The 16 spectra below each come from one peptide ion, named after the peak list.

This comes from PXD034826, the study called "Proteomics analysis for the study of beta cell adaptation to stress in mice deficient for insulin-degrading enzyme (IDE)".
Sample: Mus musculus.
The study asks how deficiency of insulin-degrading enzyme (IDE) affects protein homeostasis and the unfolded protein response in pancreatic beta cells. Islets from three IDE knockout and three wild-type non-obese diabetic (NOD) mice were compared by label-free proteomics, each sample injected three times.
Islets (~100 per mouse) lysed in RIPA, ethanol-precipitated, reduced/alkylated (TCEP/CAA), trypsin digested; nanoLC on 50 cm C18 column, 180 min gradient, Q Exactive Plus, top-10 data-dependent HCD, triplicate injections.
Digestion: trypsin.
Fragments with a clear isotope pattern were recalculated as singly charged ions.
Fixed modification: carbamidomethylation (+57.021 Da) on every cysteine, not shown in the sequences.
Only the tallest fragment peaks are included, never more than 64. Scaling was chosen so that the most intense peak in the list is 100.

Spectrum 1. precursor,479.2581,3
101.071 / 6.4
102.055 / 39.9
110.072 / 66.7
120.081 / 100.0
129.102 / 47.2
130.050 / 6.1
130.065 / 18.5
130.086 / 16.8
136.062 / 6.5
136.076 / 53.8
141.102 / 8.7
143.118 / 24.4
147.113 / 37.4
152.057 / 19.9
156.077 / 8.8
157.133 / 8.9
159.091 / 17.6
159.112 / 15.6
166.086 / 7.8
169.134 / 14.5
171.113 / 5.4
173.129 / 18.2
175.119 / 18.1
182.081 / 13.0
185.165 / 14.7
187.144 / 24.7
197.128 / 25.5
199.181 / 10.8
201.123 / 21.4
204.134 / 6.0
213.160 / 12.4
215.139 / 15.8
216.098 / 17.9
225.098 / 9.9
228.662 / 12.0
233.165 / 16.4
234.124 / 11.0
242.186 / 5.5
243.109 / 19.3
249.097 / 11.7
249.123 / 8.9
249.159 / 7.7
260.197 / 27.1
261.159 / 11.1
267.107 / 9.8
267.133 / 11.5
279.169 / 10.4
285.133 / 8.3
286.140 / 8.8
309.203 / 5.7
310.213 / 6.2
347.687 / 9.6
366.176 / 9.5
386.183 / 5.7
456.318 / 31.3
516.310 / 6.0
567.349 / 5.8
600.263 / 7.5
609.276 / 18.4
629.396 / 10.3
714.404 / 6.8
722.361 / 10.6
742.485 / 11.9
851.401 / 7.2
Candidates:
#1 VEHWGLEEPVLK (almost certain)
Assigned peaks: 147.11 [y1] | 260.20 [y2] | 456.32 [y4] | 228.66 [y4++] | 714.40 [y6] | 366.18 [b3] | 609.28 [b5] | 722.36 [b6] | 851.40 [b7] | 129.10 [y1-H2O] | 130.09 [y1-NH3] | 242.19 [y2-H2O] | 567.35 [y5-H2O] | 201.12 [a2] | 310.21 [PVL internal] | 102.06 [immonium E] | 110.07 [immonium H] | 159.09 [immonium W]

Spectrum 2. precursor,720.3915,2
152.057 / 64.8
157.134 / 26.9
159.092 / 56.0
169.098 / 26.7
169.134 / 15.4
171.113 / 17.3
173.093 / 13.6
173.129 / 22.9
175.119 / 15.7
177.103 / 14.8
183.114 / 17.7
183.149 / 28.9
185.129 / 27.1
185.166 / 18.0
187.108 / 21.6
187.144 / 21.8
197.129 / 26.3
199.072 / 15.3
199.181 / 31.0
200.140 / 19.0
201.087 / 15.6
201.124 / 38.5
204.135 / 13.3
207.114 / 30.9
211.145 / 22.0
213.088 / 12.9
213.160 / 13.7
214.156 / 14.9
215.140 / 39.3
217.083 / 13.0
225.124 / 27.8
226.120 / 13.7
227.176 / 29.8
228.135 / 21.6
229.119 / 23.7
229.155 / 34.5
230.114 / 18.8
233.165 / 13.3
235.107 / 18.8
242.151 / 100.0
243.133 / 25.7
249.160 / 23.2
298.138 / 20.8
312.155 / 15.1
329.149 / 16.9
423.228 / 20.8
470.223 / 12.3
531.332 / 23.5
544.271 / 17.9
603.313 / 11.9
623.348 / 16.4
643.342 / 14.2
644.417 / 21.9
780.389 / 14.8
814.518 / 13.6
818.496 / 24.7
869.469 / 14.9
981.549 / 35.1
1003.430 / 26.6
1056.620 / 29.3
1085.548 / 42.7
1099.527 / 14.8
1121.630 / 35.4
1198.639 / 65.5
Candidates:
#1 LQLSEFVTVFEK (highly likely)
Assigned peaks: 423.23 [y3] | 623.35 [y5] | 869.47 [y7] | 1085.55 [y9] | 1198.64 [y10] | 242.15 [b2] | 225.12 [b2-NH3] | 214.16 [a2]

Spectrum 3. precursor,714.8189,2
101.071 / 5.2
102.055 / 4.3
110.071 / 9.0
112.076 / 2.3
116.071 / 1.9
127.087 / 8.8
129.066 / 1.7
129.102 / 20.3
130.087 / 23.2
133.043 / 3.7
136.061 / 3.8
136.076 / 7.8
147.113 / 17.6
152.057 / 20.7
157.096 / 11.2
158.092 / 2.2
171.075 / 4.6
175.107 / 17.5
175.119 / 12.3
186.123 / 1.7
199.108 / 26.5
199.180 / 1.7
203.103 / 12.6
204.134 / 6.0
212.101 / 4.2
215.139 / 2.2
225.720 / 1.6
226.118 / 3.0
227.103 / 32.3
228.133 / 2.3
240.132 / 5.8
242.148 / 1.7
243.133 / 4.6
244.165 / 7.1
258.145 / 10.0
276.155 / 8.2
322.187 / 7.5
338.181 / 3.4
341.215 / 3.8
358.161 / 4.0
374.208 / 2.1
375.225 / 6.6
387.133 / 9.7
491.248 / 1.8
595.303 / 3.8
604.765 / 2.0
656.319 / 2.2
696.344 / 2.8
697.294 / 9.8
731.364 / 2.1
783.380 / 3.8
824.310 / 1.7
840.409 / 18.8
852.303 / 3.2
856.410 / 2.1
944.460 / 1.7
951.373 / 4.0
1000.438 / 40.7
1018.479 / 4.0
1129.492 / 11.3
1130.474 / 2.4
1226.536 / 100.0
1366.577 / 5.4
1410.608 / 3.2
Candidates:
#1 TTPECGSTGYVEK (almost certain)
Assigned peaks: 147.11 [y1] | 276.16 [y2] | 375.23 [y3] | 595.30 [y5] | 783.38 [y7] | 840.41 [y8] | 1000.44 [y9] | 1129.49 [y10] | 1226.54 [y11] | 203.10 [b2] | 129.10 [y1-H2O] | 130.09 [y1-NH3] | 258.15 [y2-H2O] | 604.77 [y11-H2O++] | 175.11 [a2] | 199.11 [TP internal] | 227.10 [PE internal] | 387.13 [PEC internal] | 102.06 [immonium E] | 133.04 [immonium C(cam)] | 136.08 [immonium Y]

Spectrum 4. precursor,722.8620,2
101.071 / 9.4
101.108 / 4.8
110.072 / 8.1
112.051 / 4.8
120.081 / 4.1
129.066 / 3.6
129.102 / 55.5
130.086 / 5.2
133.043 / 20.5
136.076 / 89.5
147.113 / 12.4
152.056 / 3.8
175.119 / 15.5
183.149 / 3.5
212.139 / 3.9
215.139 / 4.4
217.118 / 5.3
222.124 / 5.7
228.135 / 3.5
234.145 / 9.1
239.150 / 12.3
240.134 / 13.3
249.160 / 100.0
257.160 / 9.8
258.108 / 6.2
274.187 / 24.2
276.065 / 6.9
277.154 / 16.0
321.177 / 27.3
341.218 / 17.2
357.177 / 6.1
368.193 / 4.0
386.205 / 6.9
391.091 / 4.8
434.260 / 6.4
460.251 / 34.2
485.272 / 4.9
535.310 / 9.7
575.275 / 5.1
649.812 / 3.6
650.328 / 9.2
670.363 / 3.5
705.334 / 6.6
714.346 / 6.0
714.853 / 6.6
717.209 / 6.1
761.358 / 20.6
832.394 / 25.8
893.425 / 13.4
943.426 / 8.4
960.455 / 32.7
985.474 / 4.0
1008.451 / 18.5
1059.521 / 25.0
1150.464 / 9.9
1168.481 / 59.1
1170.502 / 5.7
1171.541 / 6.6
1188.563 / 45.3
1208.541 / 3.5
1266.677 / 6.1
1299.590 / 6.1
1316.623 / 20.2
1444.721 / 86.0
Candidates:
#1 KQEVQAWDGEVR (almost certain)
Assigned peaks: 175.12 [y1] | 274.19 [y2] | 460.25 [y4] | 575.28 [y5] | 761.36 [y6] | 832.39 [y7] | 960.46 [y8] | 1059.52 [y9] | 1188.56 [y10] | 1316.62 [y11] | 257.16 [b2] | 386.21 [b3] | 485.27 [b4] | 985.47 [b8] | 1171.54 [b10] | 943.43 [y8-NH3] | 1299.59 [y11-NH3] | 649.81 [y11-H2O++] | 239.15 [b2-H2O] | 240.13 [b2-NH3] | 368.19 [b3-H2O] | 101.11 [a1] | 714.35 [prec-NH3++] | 1444.72 [prec] | 357.18 [QEV internal] | 101.07 [immonium Q] | 714.85 [prec-NH3++ isotope]

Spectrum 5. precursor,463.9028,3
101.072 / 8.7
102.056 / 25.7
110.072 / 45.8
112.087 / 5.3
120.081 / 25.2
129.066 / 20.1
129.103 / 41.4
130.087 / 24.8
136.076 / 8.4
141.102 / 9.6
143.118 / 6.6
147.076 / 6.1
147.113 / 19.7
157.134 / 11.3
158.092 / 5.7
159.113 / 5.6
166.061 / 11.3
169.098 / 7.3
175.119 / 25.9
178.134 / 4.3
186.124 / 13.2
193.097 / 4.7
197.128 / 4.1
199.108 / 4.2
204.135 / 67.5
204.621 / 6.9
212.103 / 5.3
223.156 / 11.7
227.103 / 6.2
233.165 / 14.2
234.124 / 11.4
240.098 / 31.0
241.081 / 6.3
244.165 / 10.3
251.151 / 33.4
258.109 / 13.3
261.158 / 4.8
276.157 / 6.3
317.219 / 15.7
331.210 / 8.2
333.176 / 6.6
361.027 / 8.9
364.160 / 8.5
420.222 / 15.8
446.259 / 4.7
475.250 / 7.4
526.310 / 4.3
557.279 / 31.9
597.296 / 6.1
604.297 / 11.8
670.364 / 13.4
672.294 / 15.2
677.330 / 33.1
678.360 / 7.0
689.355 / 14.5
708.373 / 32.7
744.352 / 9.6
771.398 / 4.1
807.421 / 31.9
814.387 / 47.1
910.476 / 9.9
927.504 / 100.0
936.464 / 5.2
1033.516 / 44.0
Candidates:
#1 EQVPEHLHGSTR (almost certain)
Assigned peaks: 175.12 [y1] | 420.22 [y4] | 557.28 [y5] | 670.36 [y6] | 807.42 [y7] | 936.46 [y8] | 1033.52 [y9] | 258.11 [b2] | 158.09 [y1-NH3] | 240.10 [b2-H2O] | 241.08 [b2-NH3] | 102.06 [a1] | 364.16 [PEH internal] | 101.07 [immonium Q] | 110.07 [immonium H] | 112.09 [immonium R-NH3]

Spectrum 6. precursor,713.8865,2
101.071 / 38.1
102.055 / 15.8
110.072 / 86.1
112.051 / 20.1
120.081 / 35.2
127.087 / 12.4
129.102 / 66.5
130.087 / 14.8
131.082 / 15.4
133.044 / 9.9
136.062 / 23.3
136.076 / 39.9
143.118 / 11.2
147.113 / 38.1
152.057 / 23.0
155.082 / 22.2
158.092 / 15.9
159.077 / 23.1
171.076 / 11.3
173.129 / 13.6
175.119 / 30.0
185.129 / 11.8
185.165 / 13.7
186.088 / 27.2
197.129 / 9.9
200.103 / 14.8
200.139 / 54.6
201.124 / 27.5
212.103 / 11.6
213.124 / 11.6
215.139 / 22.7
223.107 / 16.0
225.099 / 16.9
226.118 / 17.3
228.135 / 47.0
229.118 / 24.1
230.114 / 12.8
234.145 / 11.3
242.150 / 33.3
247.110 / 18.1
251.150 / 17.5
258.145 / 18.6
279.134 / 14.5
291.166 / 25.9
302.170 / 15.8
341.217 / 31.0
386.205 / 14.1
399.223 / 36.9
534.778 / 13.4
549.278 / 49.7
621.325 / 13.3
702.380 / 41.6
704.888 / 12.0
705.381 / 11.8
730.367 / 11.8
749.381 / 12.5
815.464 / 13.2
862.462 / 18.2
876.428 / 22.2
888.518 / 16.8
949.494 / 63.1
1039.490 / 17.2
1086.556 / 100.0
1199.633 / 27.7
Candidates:
#1 NLLHSLQSSGVGSK (almost certain)
Assigned peaks: 147.11 [y1] | 234.15 [y2] | 291.17 [y3] | 621.33 [y7] | 749.38 [y8] | 862.46 [y9] | 949.49 [y10] | 1086.56 [y11] | 1199.63 [y12] | 228.14 [b2] | 341.22 [b3] | 129.10 [y1-H2O] | 130.09 [y1-NH3] | 534.78 [y11-H2O++] | 200.14 [a2] | 704.89 [prec-H2O++] | 101.07 [immonium Q] | 110.07 [immonium H]

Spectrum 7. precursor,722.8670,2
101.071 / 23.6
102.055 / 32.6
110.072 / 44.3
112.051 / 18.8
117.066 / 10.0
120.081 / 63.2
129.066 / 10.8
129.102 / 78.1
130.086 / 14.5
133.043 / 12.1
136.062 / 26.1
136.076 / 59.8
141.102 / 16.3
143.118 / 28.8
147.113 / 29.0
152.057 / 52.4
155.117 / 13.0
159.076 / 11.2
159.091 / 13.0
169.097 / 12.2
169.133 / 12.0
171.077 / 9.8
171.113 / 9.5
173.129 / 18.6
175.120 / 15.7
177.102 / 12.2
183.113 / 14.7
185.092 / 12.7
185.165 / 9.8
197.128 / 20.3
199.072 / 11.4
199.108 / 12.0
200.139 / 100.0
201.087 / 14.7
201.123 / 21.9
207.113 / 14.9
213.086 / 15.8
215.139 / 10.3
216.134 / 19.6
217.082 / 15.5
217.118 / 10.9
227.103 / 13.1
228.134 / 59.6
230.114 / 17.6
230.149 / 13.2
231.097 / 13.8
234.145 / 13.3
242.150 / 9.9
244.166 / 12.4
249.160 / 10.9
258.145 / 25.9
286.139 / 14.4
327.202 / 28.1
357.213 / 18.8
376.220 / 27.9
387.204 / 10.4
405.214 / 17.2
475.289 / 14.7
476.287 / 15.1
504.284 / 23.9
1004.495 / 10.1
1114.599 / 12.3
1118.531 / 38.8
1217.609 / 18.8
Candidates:
#1 NLVNDDDAIVAASK (almost certain)
Assigned peaks: 147.11 [y1] | 234.15 [y2] | 376.22 [y4] | 475.29 [y5] | 1004.50 [y10] | 1118.53 [y11] | 1217.61 [y12] | 228.13 [b2] | 327.20 [b3] | 129.10 [y1-H2O] | 130.09 [y1-NH3] | 216.13 [y2-H2O] | 217.12 [y2-NH3] | 200.14 [a2] | 230.11 [AAS internal] | 242.15 [VAA internal]

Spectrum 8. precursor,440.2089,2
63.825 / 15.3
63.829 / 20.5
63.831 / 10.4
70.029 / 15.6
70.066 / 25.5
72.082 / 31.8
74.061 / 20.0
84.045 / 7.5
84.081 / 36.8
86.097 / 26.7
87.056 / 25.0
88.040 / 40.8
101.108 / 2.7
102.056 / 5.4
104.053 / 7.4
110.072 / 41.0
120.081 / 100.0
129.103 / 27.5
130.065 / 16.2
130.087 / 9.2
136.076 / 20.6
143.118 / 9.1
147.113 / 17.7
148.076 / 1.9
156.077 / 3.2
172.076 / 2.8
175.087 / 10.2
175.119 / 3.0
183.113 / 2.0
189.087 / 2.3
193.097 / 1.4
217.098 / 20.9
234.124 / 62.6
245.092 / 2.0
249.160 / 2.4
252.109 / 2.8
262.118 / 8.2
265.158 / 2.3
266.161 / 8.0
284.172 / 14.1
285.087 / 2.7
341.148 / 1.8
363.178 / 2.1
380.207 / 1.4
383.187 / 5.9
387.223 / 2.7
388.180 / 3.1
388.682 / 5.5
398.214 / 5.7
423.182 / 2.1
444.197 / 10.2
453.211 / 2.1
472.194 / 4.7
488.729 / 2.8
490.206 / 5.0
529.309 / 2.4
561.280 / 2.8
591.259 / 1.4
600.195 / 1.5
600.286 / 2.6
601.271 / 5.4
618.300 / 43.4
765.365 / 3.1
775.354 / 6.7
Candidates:
#1 NFGYNHK (almost certain)
Assigned peaks: 147.11 [y1] | 284.17 [y2] | 398.21 [y3] | 561.28 [y4] | 618.30 [y5] | 765.37 [y6] | 383.19 [y6++] | 262.12 [b2] | 129.10 [y1-H2O] | 130.09 [y1-NH3] | 266.16 [y2-H2O] | 380.21 [y3-H2O] | 601.27 [y5-NH3] | 245.09 [b2-NH3] | 87.06 [a1] | 234.12 [a2] | 252.11 [NH internal] | 472.19 [GYNH internal] | 84.08 [immonium K-NH3] | 101.11 [immonium K] | 110.07 [immonium H] | 120.08 [immonium F] | 136.08 [immonium Y]

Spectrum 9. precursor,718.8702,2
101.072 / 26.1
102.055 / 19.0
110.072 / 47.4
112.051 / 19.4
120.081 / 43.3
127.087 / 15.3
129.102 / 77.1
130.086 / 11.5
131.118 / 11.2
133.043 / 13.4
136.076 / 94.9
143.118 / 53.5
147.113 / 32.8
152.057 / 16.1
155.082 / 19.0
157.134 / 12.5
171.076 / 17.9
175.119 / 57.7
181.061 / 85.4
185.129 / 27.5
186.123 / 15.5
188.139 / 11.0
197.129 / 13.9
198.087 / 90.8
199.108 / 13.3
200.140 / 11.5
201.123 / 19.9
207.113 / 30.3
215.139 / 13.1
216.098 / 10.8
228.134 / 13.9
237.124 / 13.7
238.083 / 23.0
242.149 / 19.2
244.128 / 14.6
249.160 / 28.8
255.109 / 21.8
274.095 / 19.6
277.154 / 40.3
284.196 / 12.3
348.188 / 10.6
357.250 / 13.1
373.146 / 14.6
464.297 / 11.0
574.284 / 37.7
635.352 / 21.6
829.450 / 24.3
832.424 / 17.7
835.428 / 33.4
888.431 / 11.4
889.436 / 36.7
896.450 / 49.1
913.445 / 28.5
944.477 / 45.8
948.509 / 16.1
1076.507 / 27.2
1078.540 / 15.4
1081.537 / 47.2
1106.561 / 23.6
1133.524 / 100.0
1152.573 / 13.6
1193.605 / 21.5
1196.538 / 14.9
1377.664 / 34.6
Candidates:
#1 SGVSGTLSTQSLGSR (highly likely)
Assigned peaks: 175.12 [y1] | 835.43 [y8] | 948.51 [y9] | 1106.56 [y11] | 1193.61 [y12] | 244.13 [b3] | 101.07 [immonium Q]

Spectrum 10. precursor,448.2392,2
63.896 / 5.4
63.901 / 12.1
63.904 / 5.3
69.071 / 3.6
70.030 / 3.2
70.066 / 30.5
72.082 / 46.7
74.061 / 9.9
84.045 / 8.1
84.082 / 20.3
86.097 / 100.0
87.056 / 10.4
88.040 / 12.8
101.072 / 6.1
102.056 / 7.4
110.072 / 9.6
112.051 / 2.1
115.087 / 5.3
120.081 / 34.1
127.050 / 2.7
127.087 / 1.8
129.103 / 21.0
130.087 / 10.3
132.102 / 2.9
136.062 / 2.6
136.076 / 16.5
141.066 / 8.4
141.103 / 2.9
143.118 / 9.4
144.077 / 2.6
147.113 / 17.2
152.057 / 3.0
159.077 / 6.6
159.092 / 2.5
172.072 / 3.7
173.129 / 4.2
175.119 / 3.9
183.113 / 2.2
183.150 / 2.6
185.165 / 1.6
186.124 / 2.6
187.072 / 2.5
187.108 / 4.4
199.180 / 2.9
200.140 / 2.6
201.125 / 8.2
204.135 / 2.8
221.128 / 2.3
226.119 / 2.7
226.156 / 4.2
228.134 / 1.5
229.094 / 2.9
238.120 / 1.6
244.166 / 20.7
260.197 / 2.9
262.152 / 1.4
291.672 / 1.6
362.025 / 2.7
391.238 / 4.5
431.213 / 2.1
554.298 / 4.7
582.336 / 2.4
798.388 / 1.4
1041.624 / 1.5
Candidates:
#1 NGGLYFPK (almost certain)
Assigned peaks: 147.11 [y1] | 244.17 [y2] | 391.24 [y3] | 554.30 [y4] | 172.07 [b2] | 229.09 [b3] | 129.10 [y1-H2O] | 130.09 [y1-NH3] | 226.16 [y2-H2O] | 87.06 [a1] | 144.08 [a2] | 228.13 [GGL internal] | 70.07 [immonium P] | 84.08 [immonium K-NH3] | 86.10 [immonium L/I] | 120.08 [immonium F] | 136.08 [immonium Y]

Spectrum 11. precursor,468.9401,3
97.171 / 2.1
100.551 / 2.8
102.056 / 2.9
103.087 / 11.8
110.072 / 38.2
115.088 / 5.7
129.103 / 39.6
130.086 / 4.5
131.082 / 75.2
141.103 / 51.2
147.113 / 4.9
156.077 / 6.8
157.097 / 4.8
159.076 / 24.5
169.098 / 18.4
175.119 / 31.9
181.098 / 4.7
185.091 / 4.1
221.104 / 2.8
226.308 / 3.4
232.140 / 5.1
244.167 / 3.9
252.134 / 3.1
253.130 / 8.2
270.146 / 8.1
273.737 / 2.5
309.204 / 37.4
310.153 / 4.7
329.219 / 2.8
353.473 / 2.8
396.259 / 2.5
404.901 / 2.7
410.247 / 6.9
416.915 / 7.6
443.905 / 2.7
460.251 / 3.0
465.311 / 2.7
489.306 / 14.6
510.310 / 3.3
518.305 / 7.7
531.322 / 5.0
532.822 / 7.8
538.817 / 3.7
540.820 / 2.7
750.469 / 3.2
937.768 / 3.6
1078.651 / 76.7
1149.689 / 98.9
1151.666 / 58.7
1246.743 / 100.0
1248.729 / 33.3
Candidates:
#1 ASPAAASVRPPRPK (highly likely)
Assigned peaks: 147.11 [y1] | 244.17 [y2] | 750.47 [y6] | 1078.65 [y10] | 1149.69 [y11] | 1246.74 [y12] | 159.08 [b2] | 129.10 [y1-H2O] | 130.09 [y1-NH3] | 131.08 [a2] | 141.10 [PA-CO internal] | 157.10 [SP-CO internal] | 169.10 [PA internal] | 185.09 [SP internal]

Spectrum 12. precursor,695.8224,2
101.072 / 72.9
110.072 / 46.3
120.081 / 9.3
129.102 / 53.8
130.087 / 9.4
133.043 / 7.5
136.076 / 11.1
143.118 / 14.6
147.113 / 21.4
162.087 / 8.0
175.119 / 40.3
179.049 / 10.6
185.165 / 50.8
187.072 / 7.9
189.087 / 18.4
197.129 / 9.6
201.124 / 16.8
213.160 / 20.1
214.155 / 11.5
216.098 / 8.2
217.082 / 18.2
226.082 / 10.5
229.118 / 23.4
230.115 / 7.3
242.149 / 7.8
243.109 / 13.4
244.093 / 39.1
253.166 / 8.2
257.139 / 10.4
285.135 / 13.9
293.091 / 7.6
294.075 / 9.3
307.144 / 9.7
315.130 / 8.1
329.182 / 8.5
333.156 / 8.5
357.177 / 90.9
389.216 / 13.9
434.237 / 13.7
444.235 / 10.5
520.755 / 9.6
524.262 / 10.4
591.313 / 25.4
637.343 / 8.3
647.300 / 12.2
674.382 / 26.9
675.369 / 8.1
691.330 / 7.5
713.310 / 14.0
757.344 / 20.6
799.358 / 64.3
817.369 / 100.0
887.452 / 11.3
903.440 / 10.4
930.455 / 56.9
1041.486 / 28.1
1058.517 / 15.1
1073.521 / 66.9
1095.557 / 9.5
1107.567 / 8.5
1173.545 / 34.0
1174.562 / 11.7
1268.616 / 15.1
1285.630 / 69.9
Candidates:
#1 SENEEQPESTLK (highly likely)
Assigned peaks: 147.11 [y1] | 674.38 [y6] | 1174.56 [y10] | 217.08 [b2] | 129.10 [y1-H2O] | 130.09 [y1-NH3] | 329.18 [y6-NH3++] | 189.09 [a2] | 101.07 [immonium Q]

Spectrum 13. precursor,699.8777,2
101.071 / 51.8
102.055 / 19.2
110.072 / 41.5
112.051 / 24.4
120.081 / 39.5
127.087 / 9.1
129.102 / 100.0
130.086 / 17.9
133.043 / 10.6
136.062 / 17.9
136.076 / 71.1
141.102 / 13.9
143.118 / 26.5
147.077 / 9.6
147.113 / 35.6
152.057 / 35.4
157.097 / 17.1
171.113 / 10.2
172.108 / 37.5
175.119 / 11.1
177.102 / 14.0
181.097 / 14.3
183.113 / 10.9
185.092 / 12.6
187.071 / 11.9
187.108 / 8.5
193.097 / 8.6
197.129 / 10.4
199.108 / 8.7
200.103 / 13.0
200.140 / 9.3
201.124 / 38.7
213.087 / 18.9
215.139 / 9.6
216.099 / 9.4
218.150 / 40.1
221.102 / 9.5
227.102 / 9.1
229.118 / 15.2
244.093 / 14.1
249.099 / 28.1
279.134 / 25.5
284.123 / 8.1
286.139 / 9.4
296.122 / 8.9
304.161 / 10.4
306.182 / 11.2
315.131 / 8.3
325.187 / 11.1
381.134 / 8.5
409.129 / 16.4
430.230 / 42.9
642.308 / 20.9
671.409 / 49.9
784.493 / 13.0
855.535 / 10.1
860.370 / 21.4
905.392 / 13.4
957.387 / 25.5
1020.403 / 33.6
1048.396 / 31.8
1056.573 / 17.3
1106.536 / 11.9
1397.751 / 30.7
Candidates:
#1 VGEEEALPVQVTK (almost certain)
Assigned peaks: 147.11 [y1] | 671.41 [y6] | 784.49 [y7] | 855.54 [y8] | 157.10 [b2] | 286.14 [b3] | 130.09 [y1-NH3] | 129.10 [a2] | 101.07 [immonium Q] | 102.06 [immonium E]

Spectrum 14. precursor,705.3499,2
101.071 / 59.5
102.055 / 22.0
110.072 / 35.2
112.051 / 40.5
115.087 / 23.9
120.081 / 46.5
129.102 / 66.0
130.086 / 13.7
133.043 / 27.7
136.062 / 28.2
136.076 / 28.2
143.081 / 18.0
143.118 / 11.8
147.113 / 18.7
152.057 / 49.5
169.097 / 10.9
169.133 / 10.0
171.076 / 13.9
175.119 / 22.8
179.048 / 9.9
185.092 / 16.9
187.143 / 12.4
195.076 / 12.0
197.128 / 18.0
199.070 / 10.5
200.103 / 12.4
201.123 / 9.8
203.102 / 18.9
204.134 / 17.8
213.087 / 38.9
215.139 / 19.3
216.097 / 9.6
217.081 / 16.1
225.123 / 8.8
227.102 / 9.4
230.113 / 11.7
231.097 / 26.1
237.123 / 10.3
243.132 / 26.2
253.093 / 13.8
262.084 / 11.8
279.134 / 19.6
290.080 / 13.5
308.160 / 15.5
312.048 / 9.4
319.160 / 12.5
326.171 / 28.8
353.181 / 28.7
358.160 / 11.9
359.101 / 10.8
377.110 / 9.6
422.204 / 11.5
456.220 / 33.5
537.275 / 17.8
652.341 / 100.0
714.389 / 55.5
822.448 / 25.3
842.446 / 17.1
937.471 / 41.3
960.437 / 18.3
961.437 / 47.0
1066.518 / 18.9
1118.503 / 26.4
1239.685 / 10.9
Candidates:
#1 ETLEDGLPVHDGK (almost certain)
Assigned peaks: 147.11 [y1] | 204.13 [y2] | 319.16 [y3] | 456.22 [y4] | 652.34 [y6] | 822.45 [y8] | 937.47 [y9] | 1066.52 [y10] | 231.10 [b2] | 129.10 [y1-H2O] | 130.09 [y1-NH3] | 537.28 [y5-H2O] | 213.09 [b2-H2O] | 326.17 [b3-H2O] | 102.06 [a1] | 203.10 [a2] | 358.16 [LED internal] | 110.07 [immonium H]

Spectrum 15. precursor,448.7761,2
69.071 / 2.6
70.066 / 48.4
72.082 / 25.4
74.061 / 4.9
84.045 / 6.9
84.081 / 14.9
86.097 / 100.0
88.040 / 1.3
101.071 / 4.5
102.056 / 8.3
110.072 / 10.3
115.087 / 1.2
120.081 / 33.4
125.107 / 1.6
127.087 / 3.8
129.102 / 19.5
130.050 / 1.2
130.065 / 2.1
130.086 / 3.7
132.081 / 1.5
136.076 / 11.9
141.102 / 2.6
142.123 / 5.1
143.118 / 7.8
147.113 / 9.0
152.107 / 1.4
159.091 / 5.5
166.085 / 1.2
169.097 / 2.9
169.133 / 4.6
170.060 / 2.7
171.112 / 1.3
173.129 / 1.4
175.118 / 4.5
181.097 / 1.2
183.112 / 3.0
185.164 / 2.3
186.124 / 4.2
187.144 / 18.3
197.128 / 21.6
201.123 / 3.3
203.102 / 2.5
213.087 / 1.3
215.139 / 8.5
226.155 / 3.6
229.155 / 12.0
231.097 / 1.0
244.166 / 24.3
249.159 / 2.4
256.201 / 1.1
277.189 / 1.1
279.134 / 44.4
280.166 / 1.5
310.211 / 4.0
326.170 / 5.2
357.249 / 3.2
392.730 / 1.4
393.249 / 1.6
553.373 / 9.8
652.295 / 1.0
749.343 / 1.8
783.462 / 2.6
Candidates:
#1 LTEPVIPK (almost certain)
Assigned peaks: 147.11 [y1] | 244.17 [y2] | 357.25 [y3] | 553.37 [y5] | 277.19 [y5++] | 783.46 [y7] | 215.14 [b2] | 129.10 [y1-H2O] | 130.09 [y1-NH3] | 226.16 [y2-H2O] | 197.13 [b2-H2O] | 326.17 [b3-H2O] | 187.14 [a2] | 203.10 [TE-CO internal] | 213.09 [TE-H2O internal] | 231.10 [TE internal] | 310.21 [PVI internal] | 70.07 [immonium P] | 72.08 [immonium V] | 74.06 [immonium T] | 84.05 [immonium E-H2O] | 84.08 [immonium K-NH3] | 86.10 [immonium L/I] | 102.06 [immonium E]

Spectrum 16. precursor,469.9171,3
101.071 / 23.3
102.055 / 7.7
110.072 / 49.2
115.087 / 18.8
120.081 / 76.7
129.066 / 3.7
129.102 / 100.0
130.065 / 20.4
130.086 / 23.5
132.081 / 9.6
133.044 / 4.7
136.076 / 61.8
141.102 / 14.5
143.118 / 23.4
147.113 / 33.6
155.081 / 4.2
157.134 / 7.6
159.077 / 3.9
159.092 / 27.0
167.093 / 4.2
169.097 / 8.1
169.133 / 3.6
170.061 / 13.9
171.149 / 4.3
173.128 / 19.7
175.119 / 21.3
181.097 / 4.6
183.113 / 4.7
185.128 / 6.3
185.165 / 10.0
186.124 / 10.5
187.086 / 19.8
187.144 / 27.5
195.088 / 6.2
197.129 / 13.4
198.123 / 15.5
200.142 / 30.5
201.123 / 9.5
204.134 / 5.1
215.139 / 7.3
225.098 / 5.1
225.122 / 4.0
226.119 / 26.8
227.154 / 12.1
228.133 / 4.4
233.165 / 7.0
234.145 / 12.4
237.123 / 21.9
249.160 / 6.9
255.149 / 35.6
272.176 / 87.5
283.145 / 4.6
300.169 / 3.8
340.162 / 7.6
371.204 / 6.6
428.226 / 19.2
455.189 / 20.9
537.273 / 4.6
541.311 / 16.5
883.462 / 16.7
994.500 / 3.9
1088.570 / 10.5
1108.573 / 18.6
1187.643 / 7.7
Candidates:
#1 WIPQNDLLGHSK (almost certain)
Assigned peaks: 147.11 [y1] | 234.15 [y2] | 371.20 [y3] | 428.23 [y4] | 541.31 [y5] | 883.46 [y8] | 1108.57 [y10] | 300.17 [b2] | 129.10 [y1-H2O] | 130.09 [y1-NH3] | 994.50 [y9-NH3] | 272.18 [a2] | 340.16 [PQN internal] | 455.19 [PQND internal] | 101.07 [immonium Q] | 110.07 [immonium H] | 159.09 [immonium W]